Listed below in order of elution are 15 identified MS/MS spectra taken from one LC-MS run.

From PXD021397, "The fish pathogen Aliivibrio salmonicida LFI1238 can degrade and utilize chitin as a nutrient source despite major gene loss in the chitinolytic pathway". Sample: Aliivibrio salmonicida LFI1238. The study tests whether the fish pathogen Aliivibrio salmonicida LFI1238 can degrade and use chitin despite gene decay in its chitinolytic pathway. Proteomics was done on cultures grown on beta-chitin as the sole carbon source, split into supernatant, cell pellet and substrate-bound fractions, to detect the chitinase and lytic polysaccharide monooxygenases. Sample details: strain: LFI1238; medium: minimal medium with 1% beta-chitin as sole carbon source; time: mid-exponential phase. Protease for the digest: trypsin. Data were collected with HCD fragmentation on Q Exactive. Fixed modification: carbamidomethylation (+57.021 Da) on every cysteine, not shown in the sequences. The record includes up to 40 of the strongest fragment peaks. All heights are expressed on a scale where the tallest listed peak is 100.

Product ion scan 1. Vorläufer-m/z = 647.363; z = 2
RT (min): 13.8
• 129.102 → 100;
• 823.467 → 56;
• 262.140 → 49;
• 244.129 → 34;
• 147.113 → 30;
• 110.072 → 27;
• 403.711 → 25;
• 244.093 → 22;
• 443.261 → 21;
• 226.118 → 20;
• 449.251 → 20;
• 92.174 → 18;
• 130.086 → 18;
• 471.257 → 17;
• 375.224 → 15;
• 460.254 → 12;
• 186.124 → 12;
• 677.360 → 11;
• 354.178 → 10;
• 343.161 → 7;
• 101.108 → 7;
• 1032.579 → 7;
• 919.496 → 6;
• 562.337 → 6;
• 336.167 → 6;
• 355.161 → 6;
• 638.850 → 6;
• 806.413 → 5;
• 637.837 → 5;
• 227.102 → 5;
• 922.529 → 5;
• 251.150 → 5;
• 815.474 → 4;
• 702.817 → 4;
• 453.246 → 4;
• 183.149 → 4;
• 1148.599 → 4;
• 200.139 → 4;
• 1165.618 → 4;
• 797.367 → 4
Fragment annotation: {"a1+": 101.108, "H immonium": 110.072, "y1-H2O+": 129.102, "y1-NH3+": 130.086, "y1+": 147.113, "b2-H2O+": 226.118, "b2-NH3+": 227.102, "internal DQ": 244.093, "b2+": 244.129, "internal HI": 251.150, "y2+": 262.140, "internal PTH": 336.167, "internal DQV": 343.161, "b3-H2O+": 354.178, "b3-NH3+": 355.161, "y3+": 375.224, "b7++": 403.711, "a4+": 443.261, "internal PTHI": 449.251, "b4-H2O+": 453.246, "b8++": 460.254, "b4+": 471.257, "internal PTHII": 562.337, "precursor-NH3++": 638.850, "internal PTHIID": 677.360, "b7+": 806.413, "y7+": 823.467, "b8+": 919.496, "y8+": 922.529, "b9+": 1032.579, "y10-NH3+": 1148.599, "y10+": 1165.618}
Proposed sequence: KDQVPTHIIDK
Match confidence: very strong, 99%

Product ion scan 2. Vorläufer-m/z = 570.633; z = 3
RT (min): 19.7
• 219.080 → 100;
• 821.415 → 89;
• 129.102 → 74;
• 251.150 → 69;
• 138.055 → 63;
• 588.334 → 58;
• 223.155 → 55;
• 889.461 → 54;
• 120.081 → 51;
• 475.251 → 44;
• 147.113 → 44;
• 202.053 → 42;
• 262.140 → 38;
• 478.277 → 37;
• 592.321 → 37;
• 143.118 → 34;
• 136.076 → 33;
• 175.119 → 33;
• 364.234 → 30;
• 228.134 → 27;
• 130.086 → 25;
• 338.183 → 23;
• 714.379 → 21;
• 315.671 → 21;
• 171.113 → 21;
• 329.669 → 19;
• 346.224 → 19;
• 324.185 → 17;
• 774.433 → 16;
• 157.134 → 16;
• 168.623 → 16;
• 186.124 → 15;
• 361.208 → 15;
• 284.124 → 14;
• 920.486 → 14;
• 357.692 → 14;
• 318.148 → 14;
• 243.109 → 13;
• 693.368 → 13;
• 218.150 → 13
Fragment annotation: {"y1-H2O+": 129.102, "y1-NH3+": 130.086, "y1+": 147.113, "a2+": 223.155, "internal IN": 228.134, "b2+": 251.150, "y2+": 262.140, "b6-H2O++": 338.183, "b3-H2O+": 346.224, "y3+": 361.208, "b3+": 364.234, "y4+": 475.251, "b4+": 478.277, "y5+": 588.334, "b5+": 592.321, "b6+": 693.368, "y7+": 774.433, "y8+": 889.461}
Proposed sequence: HIINNTQDSVINVDK
Match confidence: very strong, 99%

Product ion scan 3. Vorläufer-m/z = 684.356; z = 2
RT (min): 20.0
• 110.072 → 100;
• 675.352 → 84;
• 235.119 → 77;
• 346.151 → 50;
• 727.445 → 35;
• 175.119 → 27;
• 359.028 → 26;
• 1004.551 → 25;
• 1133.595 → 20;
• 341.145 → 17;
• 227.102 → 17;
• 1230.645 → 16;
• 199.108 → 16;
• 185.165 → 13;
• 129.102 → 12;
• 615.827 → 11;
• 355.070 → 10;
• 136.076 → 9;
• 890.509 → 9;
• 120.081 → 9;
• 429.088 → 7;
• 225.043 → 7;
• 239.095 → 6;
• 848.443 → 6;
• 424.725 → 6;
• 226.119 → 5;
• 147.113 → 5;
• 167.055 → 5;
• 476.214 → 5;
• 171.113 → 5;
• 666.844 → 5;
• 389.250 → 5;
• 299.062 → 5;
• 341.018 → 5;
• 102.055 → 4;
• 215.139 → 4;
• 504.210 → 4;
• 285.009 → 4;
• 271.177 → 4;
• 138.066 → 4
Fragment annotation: {"E immonium": 102.055, "H immonium": 110.072, "Y immonium": 136.076, "y1+": 175.119, "internal PE-CO": 199.108, "internal LT": 215.139, "internal PQ": 226.119, "internal PE": 227.102, "b2+": 235.119, "y2-NH3+": 271.177, "internal PEN": 341.145, "b3-H2O+": 346.151, "y3+": 389.250, "internal PENY": 504.210, "y10++": 615.827, "precursor-H2O++": 675.352, "y6+": 727.445, "y7+": 890.509, "y8+": 1004.551, "y9+": 1133.595, "y10+": 1230.645}
Proposed sequence: HPENYPQLTIR
Match confidence: very strong, 99%

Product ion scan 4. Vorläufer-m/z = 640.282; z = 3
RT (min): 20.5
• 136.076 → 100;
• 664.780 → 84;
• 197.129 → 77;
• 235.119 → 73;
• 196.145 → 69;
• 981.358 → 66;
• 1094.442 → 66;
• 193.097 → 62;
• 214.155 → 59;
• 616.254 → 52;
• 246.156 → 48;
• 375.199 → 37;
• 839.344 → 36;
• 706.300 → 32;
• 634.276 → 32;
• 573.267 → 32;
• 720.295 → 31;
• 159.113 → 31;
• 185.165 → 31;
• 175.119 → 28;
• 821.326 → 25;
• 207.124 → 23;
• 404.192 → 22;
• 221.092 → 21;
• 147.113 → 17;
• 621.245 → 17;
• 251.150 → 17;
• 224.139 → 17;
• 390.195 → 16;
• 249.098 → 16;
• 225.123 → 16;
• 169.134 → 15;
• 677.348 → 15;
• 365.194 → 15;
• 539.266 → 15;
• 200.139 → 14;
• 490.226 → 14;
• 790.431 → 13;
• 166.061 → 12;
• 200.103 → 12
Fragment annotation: {"Y immonium": 136.076, "y1+": 175.119, "internal GY-CO": 193.097, "internal PH-CO": 207.124, "a2+": 214.155, "internal GY": 221.092, "b2-H2O+": 224.139, "b2-NH3+": 225.123, "internal PH": 235.119, "y2+": 246.156, "internal HL": 251.150, "y3+": 375.199, "b7-H2O++": 404.192, "y4+": 490.226, "b5-H2O+": 573.267, "y10++": 616.254, "precursor-H2O+++": 634.276, "y11++": 664.780, "y6+": 706.300, "y12-H2O++": 720.295, "y7+": 821.326, "y14++": 839.344, "y8+": 981.358, "y9+": 1094.442}
Proposed sequence: QIGYEPHLCDSEDEAR
Match confidence: very strong, 99%

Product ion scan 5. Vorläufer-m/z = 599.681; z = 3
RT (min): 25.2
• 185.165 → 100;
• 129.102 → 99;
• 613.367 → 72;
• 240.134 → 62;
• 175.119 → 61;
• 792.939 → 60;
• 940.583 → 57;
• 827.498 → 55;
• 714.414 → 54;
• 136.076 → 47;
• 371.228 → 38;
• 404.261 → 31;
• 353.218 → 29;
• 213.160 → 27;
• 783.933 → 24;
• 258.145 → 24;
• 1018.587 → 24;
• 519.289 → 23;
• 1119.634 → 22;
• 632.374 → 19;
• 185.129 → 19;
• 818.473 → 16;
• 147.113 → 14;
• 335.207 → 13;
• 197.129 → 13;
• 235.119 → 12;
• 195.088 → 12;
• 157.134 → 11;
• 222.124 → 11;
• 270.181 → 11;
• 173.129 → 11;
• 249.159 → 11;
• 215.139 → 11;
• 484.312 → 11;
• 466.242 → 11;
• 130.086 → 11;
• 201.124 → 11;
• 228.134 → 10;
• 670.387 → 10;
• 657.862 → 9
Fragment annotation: {"internal SL-CO": 173.129, "y1+": 175.119, "a2+": 185.165, "internal GH": 195.088, "internal IT-H2O": 197.129, "internal SL": 201.124, "b2+": 213.160, "internal IT": 215.139, "internal GLG": 228.134, "b4-H2O+": 353.218, "b4+": 371.228, "y3+": 404.261, "b5+": 484.312, "y4+": 519.289, "y5+": 632.374, "y6-NH3+": 714.414, "y15-H2O++": 783.933, "y15++": 792.939, "y7+": 818.473, "y9+": 1018.587, "y10+": 1119.634}
Proposed sequence: VITGLGHTSLSVLDTKR
Match confidence: very strong, 99%

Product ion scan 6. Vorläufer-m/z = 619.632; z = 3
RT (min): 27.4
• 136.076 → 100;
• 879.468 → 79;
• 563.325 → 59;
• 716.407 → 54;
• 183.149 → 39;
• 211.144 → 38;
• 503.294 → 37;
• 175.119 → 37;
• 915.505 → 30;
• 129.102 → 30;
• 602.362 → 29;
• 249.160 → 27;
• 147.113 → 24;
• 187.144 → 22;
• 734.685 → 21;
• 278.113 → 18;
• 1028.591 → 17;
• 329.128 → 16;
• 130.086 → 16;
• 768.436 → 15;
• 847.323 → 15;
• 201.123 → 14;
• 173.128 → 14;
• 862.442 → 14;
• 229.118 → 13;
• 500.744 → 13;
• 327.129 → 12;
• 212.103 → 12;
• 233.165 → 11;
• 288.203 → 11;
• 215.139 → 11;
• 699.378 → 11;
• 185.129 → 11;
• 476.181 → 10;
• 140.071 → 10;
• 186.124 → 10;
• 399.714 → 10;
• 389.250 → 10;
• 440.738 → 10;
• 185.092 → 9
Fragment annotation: {"Y immonium": 136.076, "internal SI-CO": 173.128, "y1+": 175.119, "y3-H2O++": 186.124, "internal TI-CO": 187.144, "internal SI": 201.123, "internal TI": 215.139, "internal VE": 229.118, "internal YN": 278.113, "y2+": 288.203, "b3-H2O+": 329.128, "y3+": 389.250, "b4+": 476.181, "y4+": 503.294, "y5+": 602.362, "y6-NH3+": 699.378, "y6+": 716.407, "b9-H2O+": 847.323, "y7-NH3+": 862.442, "y7+": 879.468}
Proposed sequence: CSVESTGGSIYNVNTIR
Match confidence: very strong, 99%

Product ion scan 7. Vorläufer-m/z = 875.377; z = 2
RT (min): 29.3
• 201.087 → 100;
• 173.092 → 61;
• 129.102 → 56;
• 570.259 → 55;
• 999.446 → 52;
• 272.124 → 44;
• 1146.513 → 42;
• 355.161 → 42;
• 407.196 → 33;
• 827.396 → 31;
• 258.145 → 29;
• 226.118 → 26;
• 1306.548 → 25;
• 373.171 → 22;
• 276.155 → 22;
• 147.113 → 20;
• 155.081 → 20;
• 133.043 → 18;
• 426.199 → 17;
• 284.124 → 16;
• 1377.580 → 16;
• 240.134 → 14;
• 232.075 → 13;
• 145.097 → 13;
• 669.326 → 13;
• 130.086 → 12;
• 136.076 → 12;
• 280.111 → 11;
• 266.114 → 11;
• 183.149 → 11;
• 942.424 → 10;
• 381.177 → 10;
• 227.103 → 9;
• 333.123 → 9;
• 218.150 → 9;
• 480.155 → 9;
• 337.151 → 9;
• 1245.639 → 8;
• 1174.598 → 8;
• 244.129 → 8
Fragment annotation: {"y1-H2O+": 129.102, "y1-NH3+": 130.086, "C(cam) immonium": 133.043, "Y immonium": 136.076, "y1+": 147.113, "a2+": 173.092, "b2+": 201.087, "internal AC": 232.075, "a3+": 244.129, "y2-H2O+": 258.145, "b3+": 272.124, "y2+": 276.155, "internal TAC": 333.123, "b4-H2O+": 355.161, "b4+": 373.171, "y3+": 407.196, "b5-H2O+": 426.199, "internal CFGD": 480.155, "y4+": 570.259, "y5+": 669.326, "y7+": 827.396, "y8+": 942.424, "y9+": 999.446, "y10+": 1146.513, "y11+": 1306.548, "y12+": 1377.580}
Proposed sequence: AEATACFGDGTVYMEK
Match confidence: very strong, 99%

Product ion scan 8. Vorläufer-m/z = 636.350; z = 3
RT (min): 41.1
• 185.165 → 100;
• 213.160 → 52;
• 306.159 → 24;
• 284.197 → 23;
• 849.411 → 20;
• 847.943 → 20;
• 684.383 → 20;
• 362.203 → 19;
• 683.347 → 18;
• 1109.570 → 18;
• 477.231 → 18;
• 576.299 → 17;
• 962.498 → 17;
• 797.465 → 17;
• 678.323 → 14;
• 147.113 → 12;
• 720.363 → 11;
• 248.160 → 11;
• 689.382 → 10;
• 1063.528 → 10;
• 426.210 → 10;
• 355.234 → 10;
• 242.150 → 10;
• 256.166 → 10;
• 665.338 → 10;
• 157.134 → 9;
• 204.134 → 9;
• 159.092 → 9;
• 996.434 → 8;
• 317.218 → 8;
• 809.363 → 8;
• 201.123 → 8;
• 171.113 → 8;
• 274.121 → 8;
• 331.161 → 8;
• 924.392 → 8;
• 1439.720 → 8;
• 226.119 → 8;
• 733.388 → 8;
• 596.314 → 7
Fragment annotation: {"y1+": 147.113, "internal VA": 171.113, "a2+": 185.165, "internal IS": 201.123, "b2+": 213.160, "internal VAA": 242.150, "y2+": 248.160, "internal AAI": 256.166, "internal IC": 274.121, "b3+": 284.197, "internal SDK": 331.161, "b4+": 355.234, "y3+": 362.203, "y4+": 477.231, "y5+": 576.299, "y6+": 689.382, "y12++": 720.363, "y15++": 847.943, "y7+": 849.411, "y8+": 962.498, "y9+": 1109.570, "y12+": 1439.720}
Proposed sequence: IVAAISDKFICIVDNTK
Match confidence: very strong, 99%

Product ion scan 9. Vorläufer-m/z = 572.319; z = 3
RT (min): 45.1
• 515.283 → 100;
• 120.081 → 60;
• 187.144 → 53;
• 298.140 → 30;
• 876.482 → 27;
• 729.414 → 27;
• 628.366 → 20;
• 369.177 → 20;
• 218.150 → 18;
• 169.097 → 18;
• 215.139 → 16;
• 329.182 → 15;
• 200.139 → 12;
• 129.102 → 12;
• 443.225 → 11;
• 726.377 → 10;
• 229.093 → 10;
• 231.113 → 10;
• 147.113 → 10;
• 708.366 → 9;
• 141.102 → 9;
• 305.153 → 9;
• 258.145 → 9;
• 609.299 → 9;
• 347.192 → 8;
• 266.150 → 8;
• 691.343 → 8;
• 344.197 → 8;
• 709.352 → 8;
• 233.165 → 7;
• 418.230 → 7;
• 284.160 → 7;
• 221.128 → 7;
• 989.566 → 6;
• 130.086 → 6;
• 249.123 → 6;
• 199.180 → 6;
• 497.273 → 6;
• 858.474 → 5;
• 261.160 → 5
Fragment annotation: {"F immonium": 120.081, "y1-H2O+": 129.102, "y1-NH3+": 130.086, "internal PA-CO": 141.102, "y1+": 147.113, "internal PA": 169.097, "a2+": 187.144, "y2-H2O+": 200.139, "b2+": 215.139, "y2+": 218.150, "internal FT-CO": 221.128, "internal NN": 229.093, "internal FT-H2O": 231.113, "internal IF-CO": 233.165, "internal FT": 249.123, "y5++": 258.145, "internal IF": 261.160, "internal PSV-H2O": 266.150, "internal PSV": 284.160, "internal PAE": 298.140, "b3+": 329.182, "y3+": 347.192, "internal PAEA": 369.177, "y4+": 418.230, "b4+": 443.225, "y5-H2O+": 497.273, "y5+": 515.283, "b6-H2O+": 609.299, "y6+": 628.366, "b7-H2O+": 708.366, "b7-NH3+": 709.352, "b7+": 726.377, "y7+": 729.414, "y8-H2O+": 858.474, "y8+": 876.482, "y9+": 989.566}
Proposed sequence: TLNNPSVIFTLPAEAK
Match confidence: very strong, 99%

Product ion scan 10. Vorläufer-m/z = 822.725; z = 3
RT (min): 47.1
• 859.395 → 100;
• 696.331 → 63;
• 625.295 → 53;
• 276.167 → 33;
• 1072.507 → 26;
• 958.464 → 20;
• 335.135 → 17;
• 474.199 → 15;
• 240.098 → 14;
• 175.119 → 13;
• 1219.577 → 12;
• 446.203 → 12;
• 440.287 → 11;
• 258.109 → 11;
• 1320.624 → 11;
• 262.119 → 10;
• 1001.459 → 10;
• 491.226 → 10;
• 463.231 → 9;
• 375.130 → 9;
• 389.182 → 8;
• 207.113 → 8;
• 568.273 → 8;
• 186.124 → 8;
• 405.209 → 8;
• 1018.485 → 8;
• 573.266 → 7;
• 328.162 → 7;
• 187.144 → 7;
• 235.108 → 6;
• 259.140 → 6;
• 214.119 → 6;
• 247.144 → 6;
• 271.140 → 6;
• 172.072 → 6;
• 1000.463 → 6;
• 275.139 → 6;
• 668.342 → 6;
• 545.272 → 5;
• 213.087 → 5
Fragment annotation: {"internal NG": 172.072, "y1+": 175.119, "internal VN-CO": 186.124, "internal YA-CO": 207.113, "internal VN": 214.119, "internal YA": 235.108, "internal EQ-H2O": 240.098, "internal EQ": 258.109, "y2-NH3+": 259.140, "internal FN": 262.119, "b3+": 271.140, "y2+": 276.167, "b4+": 328.162, "internal NGY": 335.135, "y3+": 405.209, "a5+": 463.231, "b5-NH3+": 474.199, "b5+": 491.226, "y4+": 568.273, "b6-NH3+": 573.266, "y5+": 625.295, "y6+": 696.331, "y7+": 859.395, "y8+": 958.464, "y9+": 1072.507, "y10+": 1219.577, "y11+": 1320.624}
Proposed sequence: GVNGYVGIEQETFNVYAGYETR
Match confidence: very strong, 98%

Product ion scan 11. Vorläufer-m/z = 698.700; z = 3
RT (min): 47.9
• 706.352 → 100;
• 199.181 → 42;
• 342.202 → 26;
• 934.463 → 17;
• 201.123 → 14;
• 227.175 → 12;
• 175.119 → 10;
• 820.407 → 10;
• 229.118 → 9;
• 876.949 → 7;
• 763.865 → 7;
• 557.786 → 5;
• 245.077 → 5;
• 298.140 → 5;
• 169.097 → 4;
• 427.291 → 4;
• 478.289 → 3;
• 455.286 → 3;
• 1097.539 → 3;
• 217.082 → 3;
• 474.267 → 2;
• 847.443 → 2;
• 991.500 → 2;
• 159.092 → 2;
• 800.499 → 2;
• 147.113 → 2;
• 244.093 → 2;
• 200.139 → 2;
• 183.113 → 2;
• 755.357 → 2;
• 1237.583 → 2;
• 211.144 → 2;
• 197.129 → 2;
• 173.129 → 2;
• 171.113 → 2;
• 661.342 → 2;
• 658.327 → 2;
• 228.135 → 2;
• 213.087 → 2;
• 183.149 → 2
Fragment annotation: {"internal PA": 169.097, "internal VA": 171.113, "y1+": 175.119, "a2+": 199.181, "internal ID-CO": 201.123, "internal DP": 213.087, "internal ES": 217.082, "b2+": 227.175, "internal ID": 229.118, "internal PAE": 298.140, "b3+": 342.202, "a4+": 427.291, "b4+": 455.286, "y3+": 478.289, "y9++": 557.786, "y5-NH3+": 661.342, "y12++": 706.352, "y13-NH3++": 755.357, "y13++": 763.865, "y14++": 820.407, "y7-NH3+": 847.443, "y15++": 876.949, "y16++": 934.463, "y9-NH3+": 1097.539}
Proposed sequence: LIDILDPAESYSVAEFRR
Match confidence: strong, 90%

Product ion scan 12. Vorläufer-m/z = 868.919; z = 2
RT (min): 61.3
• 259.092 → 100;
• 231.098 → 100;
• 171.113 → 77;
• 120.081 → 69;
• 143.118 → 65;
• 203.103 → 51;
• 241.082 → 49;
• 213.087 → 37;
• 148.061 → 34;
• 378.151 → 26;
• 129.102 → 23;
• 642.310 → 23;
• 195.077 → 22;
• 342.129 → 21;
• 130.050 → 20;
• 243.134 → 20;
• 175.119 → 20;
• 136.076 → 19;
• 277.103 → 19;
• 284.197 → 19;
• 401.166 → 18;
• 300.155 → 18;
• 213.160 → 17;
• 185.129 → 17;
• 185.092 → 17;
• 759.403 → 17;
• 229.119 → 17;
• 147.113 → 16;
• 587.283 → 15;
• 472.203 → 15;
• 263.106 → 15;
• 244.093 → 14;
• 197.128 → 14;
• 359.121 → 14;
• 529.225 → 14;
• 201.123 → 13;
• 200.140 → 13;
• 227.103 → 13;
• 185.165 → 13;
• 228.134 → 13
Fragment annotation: {"F immonium": 120.081, "y1-H2O+": 130.050, "a2+": 143.118, "y1+": 148.061, "b2+": 171.113, "internal AL": 185.129, "internal VL-CO": 185.165, "internal LD-CO": 201.123, "internal ET-CO": 203.103, "internal ET-H2O": 213.087, "internal VL": 213.160, "internal LD": 229.119, "internal ET": 231.098, "internal LE": 243.134, "internal GDA": 244.093, "y2-H2O+": 259.092, "y2+": 277.103, "b3+": 284.197, "internal DAL": 300.155, "internal DGDA": 359.121, "y3+": 378.151, "internal LDGD": 401.166, "b7+": 642.310}
Proposed sequence: AVLDGDALGTFGLETEE
Match confidence: strong, 90%

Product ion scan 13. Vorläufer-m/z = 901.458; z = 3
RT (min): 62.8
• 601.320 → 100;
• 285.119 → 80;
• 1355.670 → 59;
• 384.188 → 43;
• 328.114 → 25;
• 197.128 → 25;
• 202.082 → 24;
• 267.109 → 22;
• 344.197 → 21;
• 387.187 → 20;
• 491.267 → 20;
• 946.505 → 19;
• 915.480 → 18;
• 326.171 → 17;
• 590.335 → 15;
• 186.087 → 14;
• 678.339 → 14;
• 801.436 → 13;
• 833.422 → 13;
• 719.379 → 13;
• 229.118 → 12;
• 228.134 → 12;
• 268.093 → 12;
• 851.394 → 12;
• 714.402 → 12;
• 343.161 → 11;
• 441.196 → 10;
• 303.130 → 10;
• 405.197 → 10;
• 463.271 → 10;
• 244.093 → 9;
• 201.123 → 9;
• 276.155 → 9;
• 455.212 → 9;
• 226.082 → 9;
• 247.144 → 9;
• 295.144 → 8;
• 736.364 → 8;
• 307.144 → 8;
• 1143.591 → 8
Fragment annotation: {"internal VP": 197.128, "internal TV": 201.123, "b2+": 202.082, "internal EN-H2O": 226.082, "internal NL": 228.134, "internal VE": 229.118, "internal EN": 244.093, "internal VF": 247.144, "y2+": 276.155, "b3-H2O+": 285.119, "internal FF": 295.144, "b3+": 303.130, "internal LPD": 326.171, "internal PDD": 328.114, "internal VEN": 343.161, "internal PVF": 344.197, "b4-H2O+": 384.188, "y3-H2O+": 387.187, "y3+": 405.197, "internal LPDD": 441.196, "internal PVEE": 455.212, "internal PVFF": 491.267, "internal PVFFV": 590.335, "y5+": 601.320, "y12++": 678.339, "y6+": 714.402, "internal PVFFVE": 719.379, "y7+": 801.436, "y8+": 915.480, "y10+": 1143.591, "y12+": 1355.670}
Proposed sequence: NSTVPVFFVENLPDDLNSLPVEEK
Match confidence: strong, 90%

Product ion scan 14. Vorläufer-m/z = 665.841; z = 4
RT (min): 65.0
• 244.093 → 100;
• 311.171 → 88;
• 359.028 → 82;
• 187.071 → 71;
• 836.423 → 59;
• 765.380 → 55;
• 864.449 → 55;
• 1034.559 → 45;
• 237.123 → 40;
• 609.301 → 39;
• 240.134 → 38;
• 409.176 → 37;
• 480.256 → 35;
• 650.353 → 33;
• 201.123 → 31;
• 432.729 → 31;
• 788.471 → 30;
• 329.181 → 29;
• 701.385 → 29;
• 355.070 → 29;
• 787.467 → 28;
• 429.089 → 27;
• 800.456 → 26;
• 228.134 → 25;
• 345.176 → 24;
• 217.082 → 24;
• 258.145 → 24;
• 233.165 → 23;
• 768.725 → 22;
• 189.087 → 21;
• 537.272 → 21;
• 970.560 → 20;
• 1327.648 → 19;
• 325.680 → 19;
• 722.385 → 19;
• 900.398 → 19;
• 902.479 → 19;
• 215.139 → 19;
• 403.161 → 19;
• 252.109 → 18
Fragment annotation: {"b2+": 187.071, "internal GLG": 228.134, "internal GLS-H2O": 240.134, "b3+": 244.093, "internal GLS": 258.145, "y5++": 325.680, "y3-CH4SO+": 345.176, "internal SEW": 403.161, "y3+": 409.176, "y7++": 432.729, "y4+": 537.272, "y5+": 650.353, "y6-CH4SO+": 701.385, "y6+": 765.380, "y20+++": 768.725, "y7-CH4SO+": 800.456, "y7+": 864.449, "y9-CH4SO+": 970.560, "y9+": 1034.559}
Proposed sequence: ADGLSEWVNHFISGLGLVDLKM[+15.9949]DK
Match confidence: strong, 90%

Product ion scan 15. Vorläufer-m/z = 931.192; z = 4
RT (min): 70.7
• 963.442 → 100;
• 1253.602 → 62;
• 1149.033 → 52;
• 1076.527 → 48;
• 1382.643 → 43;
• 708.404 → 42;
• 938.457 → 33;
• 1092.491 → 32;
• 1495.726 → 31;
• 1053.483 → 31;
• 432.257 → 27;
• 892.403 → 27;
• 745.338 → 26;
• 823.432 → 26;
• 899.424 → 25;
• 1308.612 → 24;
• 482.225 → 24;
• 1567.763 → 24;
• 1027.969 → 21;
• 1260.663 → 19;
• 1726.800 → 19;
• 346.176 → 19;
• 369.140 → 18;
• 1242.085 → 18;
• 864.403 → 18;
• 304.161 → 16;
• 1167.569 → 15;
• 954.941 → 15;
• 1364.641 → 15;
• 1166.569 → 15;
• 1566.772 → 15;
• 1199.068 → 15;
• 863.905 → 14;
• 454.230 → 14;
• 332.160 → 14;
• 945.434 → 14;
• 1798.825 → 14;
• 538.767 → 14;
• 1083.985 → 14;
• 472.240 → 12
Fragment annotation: {"y2+": 304.161, "y3+": 432.257, "b4-H2O+": 454.230, "b4+": 472.240, "b9++": 482.225, "b10++": 538.767, "y5+": 708.404, "b7+": 745.338, "y6+": 823.432, "y14++": 863.905, "y14++ M+1": 864.403, "b8+": 892.403, "y15++": 899.424, "y7+": 938.457, "b9-H2O+": 945.434, "y16-NH3++": 954.941, "b9+": 963.442, "y17++": 1027.969, "y8+": 1053.483, "b10+": 1076.527, "y18-NH3++": 1083.985, "y18++": 1092.491, "y19++": 1149.033, "y9+": 1166.569, "y9+ M+1": 1167.569, "y21++": 1242.085, "y10+": 1253.602, "b12-H2O+": 1308.612, "y11-H2O+": 1364.641, "y11+": 1382.643, "y12+": 1495.726, "y13+": 1566.772, "y13+ M+1": 1567.763, "y14+": 1726.800}
Proposed sequence: DDKLSADFAIYSVIEEQACALESLDDDYLKER
Match confidence: very strong, 99%